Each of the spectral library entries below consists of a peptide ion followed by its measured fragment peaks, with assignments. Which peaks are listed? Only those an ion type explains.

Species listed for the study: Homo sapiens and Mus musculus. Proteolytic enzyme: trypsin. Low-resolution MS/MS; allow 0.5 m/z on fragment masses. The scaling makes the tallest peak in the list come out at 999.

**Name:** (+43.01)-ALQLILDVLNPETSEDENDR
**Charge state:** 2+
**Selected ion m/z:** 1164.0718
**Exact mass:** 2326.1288
  (469.3;93) = b4
  (582.3;203) = b5
  (583.3;56) = b5 M+1
  (648.2;50) = y5
  (695.3;249) = b6
  (696.3;69) = b6 M+1
  (777.3;50) = y6
  (810.4;117) = b7
  (811.5;71) = b7 M+1
  (864.3;105) = y7
  (865.3;37) = y7 M+1
  (909.6;461) = b8
  (910.5;245) = b8 M+1
  (965.5;73) = y8
  (966.4;21) = y8 M+1
  (1022.4;550) = b9
  (1023.5;229) = b9 M+1
  (1107.2;64) = y19++
  (1136.7;44) = b10
  (1191.5;999) = y10
  (1192.5;491) = y10 M+1
  (1287.6;24) = y11-H2O
  (1288.6;75) = y11-NH3
  (1289.6;61) = y11-NH3 M+1
  (1305.5;865) = y11
  (1306.5;502) = y11 M+1
  (1418.6;182) = y12
  (1419.6;77) = y12 M+1
  (1463.8;23) = b13
  (1464.9;20) = b13 M+1
  (1517.6;38) = y13
  (1632.6;64) = y14
  (1633.7;35) = y14 M+1
  (1745.8;37) = y15
  (1746.8;30) = y15 M+1
ID confidence: probable